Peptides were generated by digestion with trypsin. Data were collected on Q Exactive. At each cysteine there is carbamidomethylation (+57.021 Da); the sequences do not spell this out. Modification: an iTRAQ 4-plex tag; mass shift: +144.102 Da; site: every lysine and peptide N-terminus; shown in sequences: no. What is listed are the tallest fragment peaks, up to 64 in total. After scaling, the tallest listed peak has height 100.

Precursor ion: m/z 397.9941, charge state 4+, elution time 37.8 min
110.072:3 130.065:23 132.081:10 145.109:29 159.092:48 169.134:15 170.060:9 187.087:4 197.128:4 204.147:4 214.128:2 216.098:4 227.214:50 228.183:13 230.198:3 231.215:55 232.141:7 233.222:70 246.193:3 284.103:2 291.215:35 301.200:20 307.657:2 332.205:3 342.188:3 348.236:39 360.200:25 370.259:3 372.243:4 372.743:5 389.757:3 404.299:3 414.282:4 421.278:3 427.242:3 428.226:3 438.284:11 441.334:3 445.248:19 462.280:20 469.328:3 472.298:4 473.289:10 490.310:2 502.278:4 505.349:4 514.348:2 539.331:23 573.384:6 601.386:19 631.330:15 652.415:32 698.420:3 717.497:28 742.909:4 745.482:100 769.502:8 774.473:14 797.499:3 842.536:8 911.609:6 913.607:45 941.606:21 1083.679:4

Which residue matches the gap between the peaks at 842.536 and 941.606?
The gap comes to 99.070. The residue that fits is valine (V), residue mass 99.068.

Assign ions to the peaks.
291.22 -> y1; 348.24 -> y2; 462.28 -> y3; 232.14 -> b1; 360.20 -> b2; 473.29 -> b3; 745.48 -> b4; 842.54 -> b5; 941.61 -> b6; 445.25 -> y3-NH3; 631.33 -> y4-NH3; 342.19 -> b2-H2O; 204.15 -> a1; 332.21 -> a2; 913.61 -> a6; 469.33 -> internal-KPV; 514.35 -> internal-QIK; 159.09 -> Imm-W; 145.11 -> whole tag

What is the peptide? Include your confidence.
SQIKPVWNGK 99%

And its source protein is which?
Acetyltransferase component of pyruvate dehydrogenase complex (aceF, A0AAX2TS42), residues 468 to 477 (shared; other genes: 1).